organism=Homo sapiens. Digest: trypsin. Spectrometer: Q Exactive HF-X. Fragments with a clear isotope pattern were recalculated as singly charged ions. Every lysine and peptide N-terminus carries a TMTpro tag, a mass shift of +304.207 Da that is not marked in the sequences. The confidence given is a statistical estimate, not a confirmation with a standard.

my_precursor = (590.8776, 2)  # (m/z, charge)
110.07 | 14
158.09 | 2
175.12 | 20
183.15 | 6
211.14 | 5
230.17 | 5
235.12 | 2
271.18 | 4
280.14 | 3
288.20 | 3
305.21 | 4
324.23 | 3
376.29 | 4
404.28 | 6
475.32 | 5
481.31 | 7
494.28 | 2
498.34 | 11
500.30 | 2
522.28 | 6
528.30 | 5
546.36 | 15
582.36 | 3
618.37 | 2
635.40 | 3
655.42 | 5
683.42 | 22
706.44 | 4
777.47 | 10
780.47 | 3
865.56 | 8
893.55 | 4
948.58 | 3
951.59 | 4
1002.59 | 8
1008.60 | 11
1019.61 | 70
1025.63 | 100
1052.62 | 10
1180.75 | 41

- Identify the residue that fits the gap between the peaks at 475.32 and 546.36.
  The residue matching the gap of 71.04 is alanine (A), residue mass 71.04.

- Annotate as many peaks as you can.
  110.07 [Imm-H], 158.09 [y_1-NH3], 175.12 [y_1], 271.18 [y_2-NH3], 280.14 [int AAH], 288.20 [y_2], 305.21 [intact tag], 324.23 [int PIL], 376.29 [a_1], 404.28 [b_1], 475.32 [b_2], 481.31 [y_4-NH3], 498.34 [y_4], 546.36 [b_3], 582.36 [p-NH3++], 618.37 [y_5-NH3], 635.40 [y_5], 655.42 [a_4], 683.42 [b_4], 706.44 [y_6], 777.47 [y_7], 780.47 [b_5], 865.56 [a_6], 893.55 [b_6], 1180.75 [p]

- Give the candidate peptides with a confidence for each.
  VAAHPILR
Conf.: 99%
Alternative assignments: none